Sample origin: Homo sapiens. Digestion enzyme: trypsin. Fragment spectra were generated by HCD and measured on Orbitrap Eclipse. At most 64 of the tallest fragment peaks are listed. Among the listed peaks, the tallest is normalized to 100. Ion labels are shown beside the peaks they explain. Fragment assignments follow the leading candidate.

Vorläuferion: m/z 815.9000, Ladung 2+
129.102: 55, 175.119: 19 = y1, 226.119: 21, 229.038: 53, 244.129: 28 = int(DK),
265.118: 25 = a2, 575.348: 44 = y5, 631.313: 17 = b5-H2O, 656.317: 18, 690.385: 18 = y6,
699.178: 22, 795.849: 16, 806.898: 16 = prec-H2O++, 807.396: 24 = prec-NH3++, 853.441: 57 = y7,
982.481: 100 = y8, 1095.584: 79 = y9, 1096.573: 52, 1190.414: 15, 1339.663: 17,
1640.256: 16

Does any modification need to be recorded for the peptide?
None to report.

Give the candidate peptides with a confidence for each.
EYDKLEYDVTVTR, 99%

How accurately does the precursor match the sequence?
The expected m/z is 815.9016, making the error -1.9 ppm.

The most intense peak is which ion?
m/z 982.481 is assigned as y8, that is, the last 8 residues (EYDVTVTR), charge 1+.